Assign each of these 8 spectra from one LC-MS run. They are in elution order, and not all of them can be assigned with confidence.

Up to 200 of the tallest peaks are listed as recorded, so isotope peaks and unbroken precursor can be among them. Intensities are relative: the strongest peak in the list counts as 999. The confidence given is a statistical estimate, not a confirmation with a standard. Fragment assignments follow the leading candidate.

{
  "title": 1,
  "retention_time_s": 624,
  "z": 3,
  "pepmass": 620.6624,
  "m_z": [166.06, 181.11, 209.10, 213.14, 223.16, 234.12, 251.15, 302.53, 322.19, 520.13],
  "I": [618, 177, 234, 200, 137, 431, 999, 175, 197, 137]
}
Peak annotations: 251.15 [b2], 322.19 [b3], 223.16 [a2], 181.11 [internal-HA-CO], 209.10 [internal-HA]
Ranked matches: {"IHASSGTTGRPTVVGYTR": 0.60}

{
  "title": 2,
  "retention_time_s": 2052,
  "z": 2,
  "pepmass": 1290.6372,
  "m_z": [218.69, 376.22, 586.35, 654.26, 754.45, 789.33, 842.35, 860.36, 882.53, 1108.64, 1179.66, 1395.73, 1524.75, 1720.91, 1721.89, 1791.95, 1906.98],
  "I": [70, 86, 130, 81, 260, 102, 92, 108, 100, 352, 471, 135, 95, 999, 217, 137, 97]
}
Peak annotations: 376.22 [y4], 586.35 [y6], 754.45 [y8], 882.53 [y9], 1108.64 [y11], 1179.66 [y12], 1395.73 [y14], 1720.91 [y17], 1791.95 [y18], 1906.98 [y19], 789.33 [b8], 860.36 [b9], 842.35 [b9-H2O]
Ranked matches: {"AAEETTADAPVETDAPEKPAPLSAAK": 0.90}
PTMs: none | Elemental formula: C110H178N28O43 | Mass error: -0.2 ppm

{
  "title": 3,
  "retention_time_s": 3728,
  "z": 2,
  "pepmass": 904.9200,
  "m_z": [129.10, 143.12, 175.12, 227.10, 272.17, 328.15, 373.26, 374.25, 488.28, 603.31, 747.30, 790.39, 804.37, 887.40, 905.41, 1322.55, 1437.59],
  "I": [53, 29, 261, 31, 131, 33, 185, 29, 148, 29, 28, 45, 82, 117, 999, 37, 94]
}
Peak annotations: 175.12 [y1], 373.26 [y3], 488.28 [y4], 603.31 [y5]
Ranked matches: {"DDERTEFALEDDVVR": 0.90}
PTMs: none | Elemental formula: C75H117N21O31 | Mass error: +1.7 ppm

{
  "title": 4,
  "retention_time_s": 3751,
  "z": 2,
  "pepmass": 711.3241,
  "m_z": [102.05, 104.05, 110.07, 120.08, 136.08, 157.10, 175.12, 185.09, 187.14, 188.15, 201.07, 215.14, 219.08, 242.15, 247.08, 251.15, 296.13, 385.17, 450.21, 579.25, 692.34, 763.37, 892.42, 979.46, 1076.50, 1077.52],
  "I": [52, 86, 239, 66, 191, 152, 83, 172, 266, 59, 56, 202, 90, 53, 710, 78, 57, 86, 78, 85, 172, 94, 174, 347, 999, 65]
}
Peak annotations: 175.12 [y1], 450.21 [y4], 579.25 [y5], 692.34 [y6], 763.37 [y7], 892.42 [y8], 979.46 [y9], 1076.50 [y10], 247.08 [b2], 219.08 [a2], 157.10 [internal-PS-CO], 185.09 [internal-PS], 385.17 [internal-PSEA], 102.05 [immonium E], 104.05 [immonium M]
Ranked matches: {"MDVPSEAIESMGR": 0.99}
PTMs: none | Elemental formula: C57H96N16O22S2 | Mass error: +0.7 ppm

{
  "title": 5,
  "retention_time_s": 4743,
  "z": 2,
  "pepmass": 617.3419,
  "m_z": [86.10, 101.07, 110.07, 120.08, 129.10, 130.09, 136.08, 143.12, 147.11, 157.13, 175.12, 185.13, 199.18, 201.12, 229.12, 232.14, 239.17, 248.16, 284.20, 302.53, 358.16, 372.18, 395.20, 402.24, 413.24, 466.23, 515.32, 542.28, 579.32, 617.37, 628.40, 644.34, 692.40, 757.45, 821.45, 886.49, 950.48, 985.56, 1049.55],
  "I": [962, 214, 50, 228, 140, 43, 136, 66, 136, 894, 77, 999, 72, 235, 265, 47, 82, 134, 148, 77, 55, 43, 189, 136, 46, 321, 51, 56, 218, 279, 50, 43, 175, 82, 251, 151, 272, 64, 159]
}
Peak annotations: 147.11 [y1], 248.16 [y2], 395.20 [y3], 466.23 [y4], 579.32 [y5], 692.40 [y6], 821.45 [y7], 950.48 [y8], 1049.55 [y9], 185.13 [b2], 284.20 [b3], 413.24 [b4], 542.28 [b5], 129.10 [y1-H2O], 130.09 [y1-NH3], 402.24 [y4-CH4SO], 515.32 [y5-CH4SO], 628.40 [y6-CH4SO], 757.45 [y7-CH4SO], 886.49 [y8-CH4SO], 985.56 [y9-CH4SO], 157.13 [a2], 201.12 [internal-VE-CO], 229.12 [internal-VE], 358.16 [internal-VEE], 372.18 [internal-EEL], 86.10 [immonium L/I]
Ranked matches: {"ALVEELLAM[+15.9949]TK": 0.99}
PTMs: oxidation on M9 | Elemental formula: C54H96N12O18S | Mass error: +0.5 ppm

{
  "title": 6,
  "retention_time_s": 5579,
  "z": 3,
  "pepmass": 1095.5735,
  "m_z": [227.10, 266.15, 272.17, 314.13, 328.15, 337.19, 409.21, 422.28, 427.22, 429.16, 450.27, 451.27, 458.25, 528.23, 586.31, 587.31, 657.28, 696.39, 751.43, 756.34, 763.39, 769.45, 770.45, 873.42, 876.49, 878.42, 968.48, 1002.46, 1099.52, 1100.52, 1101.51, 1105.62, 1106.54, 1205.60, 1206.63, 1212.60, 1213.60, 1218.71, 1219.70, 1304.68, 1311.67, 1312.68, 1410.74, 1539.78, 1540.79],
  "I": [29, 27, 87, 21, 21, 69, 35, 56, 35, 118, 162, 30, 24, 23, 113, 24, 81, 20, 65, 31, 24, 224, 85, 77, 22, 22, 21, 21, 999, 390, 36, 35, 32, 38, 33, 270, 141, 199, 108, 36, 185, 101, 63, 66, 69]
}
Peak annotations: 272.17 [y2], 458.25 [y3], 586.31 [y4], 873.42 [y7], 1002.46 [y8], 1099.52 [y9], 1212.60 [y10], 1311.67 [y11], 1410.74 [y12], 1539.78 [y13], 769.45 [b7], 1105.62 [b11], 1218.71 [b12], 422.28 [b4-H2O], 751.43 [b7-H2O], 227.10 [internal-PE], 266.15 [internal-PPA], 314.13 [internal-PTD], 328.15 [internal-PET], 337.19 [internal-PPAA], 427.22 [internal-PETV], 429.16 [internal-PTDD], 450.27 [internal-PPAAI], 657.28 [internal-PTDDVE], 451.27 [internal-PPAAI 13C], 770.45 [b7 13C], 1100.52 [y9 13C], 1213.60 [y10 13C], 1219.70 [b12 13C], 1312.68 [y11 13C], 1540.79 [y13 13C]
Ranked matches: {"TKIPETVPPAAIPTDDVEVVLPEATDQWPR": 0.90}
PTMs: none | Elemental formula: C148H234N36O48 | Mass error: +0.3 ppm

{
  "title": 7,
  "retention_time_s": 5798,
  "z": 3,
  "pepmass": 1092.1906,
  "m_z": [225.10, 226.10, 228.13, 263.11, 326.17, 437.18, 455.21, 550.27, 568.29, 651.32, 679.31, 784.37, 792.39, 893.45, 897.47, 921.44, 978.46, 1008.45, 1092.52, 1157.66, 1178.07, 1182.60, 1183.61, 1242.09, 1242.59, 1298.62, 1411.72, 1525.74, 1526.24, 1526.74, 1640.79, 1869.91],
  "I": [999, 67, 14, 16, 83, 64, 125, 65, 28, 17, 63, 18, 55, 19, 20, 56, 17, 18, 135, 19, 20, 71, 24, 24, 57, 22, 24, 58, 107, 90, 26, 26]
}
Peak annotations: 651.32 [y7], 897.47 [y9], 1182.60 [y11], 1525.74 [y14], 1242.09 [y22^2], 1298.62 [y23^2], 225.10 [b2], 437.18 [b4], 550.27 [b5], 679.31 [b6], 792.39 [b7], 921.44 [b8], 1008.45 [b9], 326.17 [internal-PDL], 455.21 [internal-PDLE], 568.29 [internal-PDLEI], 226.10 [b2 13C], 1183.61 [y11 13C], 1242.59 [y22^2 13C], 1526.74 [y14 13C]
Ranked matches: {"SHPDLEIESHGLTFWDLDREFVTGGFGGR": 0.90}
PTMs: none | Elemental formula: C147H212N40O46 | Mass error: +0.6 ppm

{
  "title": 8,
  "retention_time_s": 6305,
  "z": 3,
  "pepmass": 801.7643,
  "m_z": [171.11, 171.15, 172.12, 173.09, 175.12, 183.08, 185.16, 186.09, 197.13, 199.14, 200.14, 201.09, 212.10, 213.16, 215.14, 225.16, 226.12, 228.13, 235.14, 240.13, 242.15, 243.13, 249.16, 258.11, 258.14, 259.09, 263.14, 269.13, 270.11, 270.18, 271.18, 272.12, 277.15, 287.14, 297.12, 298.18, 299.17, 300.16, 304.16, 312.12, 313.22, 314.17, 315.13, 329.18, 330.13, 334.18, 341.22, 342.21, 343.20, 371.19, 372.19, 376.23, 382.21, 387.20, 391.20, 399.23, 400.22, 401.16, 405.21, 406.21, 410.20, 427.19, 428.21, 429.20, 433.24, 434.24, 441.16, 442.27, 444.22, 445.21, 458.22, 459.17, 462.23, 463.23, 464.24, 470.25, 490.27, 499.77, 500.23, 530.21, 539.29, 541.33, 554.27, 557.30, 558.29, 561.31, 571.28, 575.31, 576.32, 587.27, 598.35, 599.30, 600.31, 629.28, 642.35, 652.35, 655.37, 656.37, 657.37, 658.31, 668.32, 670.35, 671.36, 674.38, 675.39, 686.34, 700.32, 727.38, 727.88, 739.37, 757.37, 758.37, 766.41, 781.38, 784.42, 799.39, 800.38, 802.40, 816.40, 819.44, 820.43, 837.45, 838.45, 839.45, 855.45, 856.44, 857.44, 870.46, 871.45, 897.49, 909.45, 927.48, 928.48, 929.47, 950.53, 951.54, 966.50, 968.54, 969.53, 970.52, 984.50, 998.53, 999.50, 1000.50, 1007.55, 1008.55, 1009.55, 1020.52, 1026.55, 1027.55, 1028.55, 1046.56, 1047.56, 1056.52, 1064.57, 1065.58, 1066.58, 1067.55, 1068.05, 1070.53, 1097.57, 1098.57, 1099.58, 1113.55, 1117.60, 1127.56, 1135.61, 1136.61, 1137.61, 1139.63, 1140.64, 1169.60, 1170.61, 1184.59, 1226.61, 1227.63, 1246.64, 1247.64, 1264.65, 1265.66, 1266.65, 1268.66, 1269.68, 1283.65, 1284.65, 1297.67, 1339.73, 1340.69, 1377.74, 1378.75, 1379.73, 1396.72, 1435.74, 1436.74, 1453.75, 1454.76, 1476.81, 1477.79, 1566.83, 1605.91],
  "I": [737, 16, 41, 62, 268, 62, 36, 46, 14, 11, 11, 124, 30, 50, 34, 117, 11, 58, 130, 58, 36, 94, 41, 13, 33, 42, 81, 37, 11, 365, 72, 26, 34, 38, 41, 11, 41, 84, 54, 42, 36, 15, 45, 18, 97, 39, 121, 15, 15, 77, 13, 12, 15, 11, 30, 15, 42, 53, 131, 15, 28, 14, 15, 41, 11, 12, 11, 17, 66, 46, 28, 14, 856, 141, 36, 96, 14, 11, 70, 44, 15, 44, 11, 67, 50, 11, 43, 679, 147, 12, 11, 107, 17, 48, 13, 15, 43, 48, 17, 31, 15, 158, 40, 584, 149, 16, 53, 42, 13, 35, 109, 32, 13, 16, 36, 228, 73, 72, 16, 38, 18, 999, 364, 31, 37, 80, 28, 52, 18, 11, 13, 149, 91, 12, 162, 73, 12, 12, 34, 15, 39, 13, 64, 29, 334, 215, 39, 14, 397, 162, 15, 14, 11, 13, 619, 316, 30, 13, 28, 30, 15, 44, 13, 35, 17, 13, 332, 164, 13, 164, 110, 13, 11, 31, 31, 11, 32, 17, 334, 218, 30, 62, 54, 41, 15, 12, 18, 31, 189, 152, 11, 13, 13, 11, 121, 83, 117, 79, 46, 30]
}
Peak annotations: 175.12 [y1], 304.16 [y2], 405.21 [y3], 462.23 [y4], 575.31 [y5], 674.38 [y6], 837.45 [y7], 950.53 [y8], 1007.55 [y9], 1064.57 [y10], 1135.61 [y11], 1264.65 [y12], 1377.74 [y13], 1476.81 [y14], 1067.55 [y20^2], 171.11 [b2], 270.18 [b3], 341.22 [b4], 599.30 [b6], 799.39 [b8], 927.48 [b9], 1026.55 [b10], 1139.63 [b11], 1268.66 [b12], 1396.72 [b14], 1453.75 [b15], 727.38 [b15^2], 1566.83 [b16], 287.14 [y2-NH3], 387.20 [y3-H2O], 444.22 [y4-H2O], 445.21 [y4-NH3], 557.30 [y5-H2O], 558.29 [y5-NH3], 656.37 [y6-H2O], 329.18 [y6-NH3^2], 819.44 [y7-H2O], 1046.56 [y10-H2O], 1117.60 [y11-H2O], 1246.64 [y12-H2O], 1435.74 [b15-H2O], 856.44 [b17-H2O^2], 313.22 [a4], 171.15 [internal-VV-CO], 173.09 [internal-AE-CO], 183.08 [internal-AE-H2O], 185.16 [internal-VI-CO], 186.09 [internal-AGG], 199.14 [internal-VV], 201.09 [internal-AE], 213.16 [internal-VI], 215.14 [internal-IE-CO], 228.13 [internal-GGL], 235.14 [internal-YV-CO], 240.13 [internal-EK-H2O], 243.13 [internal-IE], 249.16 [internal-LY-CO], 258.11 [internal-EAG], 258.14 [internal-EK], 259.09 [internal-EE], 263.14 [internal-YV], 277.15 [internal-LY], 299.17 [internal-AGGL], 300.16 [internal-VAE], 312.12 [internal-AEE-H2O], 314.17 [internal-IEA], 315.13 [internal-EAGG], 330.13 [internal-AEE], 334.18 [internal-GLY], 371.19 [internal-IEAG], 376.23 [internal-LYV], 391.20 [internal-GGLY], 399.23 [internal-VVAE], 429.20 [internal-VAEE], 433.24 [internal-GLYV], 458.22 [internal-EAEK], 172.12 [b2 13C], 372.19 [internal-IEAG 13C], 406.21 [y3 13C], 463.23 [y4 13C], 576.32 [y5 13C], 600.31 [b6 13C], 675.39 [y6 13C], 727.88 [b15^2 13C], 838.45 [y7 13C], 839.45 [y7 13C2], 928.48 [b9 13C], 951.54 [y8 13C], 1008.55 [y9 13C], 1009.55 [y9 13C2], 1027.55 [b10 13C], 1028.55 [b10 13C2], 1047.56 [y10-H2O 13C], 1065.58 [y10 13C], 1066.58 [y10 13C2], 1068.05 [y20^2 13C], 1136.61 [y11 13C], 1137.61 [y11 13C2], 1140.64 [b11 13C], 1247.64 [y12-H2O 13C], 1265.66 [y12 13C], 1266.65 [y12 13C2], 1378.75 [y13 13C], 1436.74 [b15-H2O 13C], 1454.76 [b15 13C]
Ranked matches: {"AVVAEEAEKVIEAGGLYVLGTER": 0.99}
PTMs: none | Elemental formula: C106H175N27O36 | Mass error: +0.7 ppm

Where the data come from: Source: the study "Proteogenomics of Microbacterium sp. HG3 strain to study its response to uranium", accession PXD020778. Organism(s): Microbacterium sp. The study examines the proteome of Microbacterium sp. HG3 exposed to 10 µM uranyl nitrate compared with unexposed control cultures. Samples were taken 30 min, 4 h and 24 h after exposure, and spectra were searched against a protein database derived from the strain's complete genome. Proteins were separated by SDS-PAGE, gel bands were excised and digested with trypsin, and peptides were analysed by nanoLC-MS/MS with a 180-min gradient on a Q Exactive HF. Sample conditions: strain: HG3. Enzyme: trypsin. Mass spectrometer: Q Exactive HF.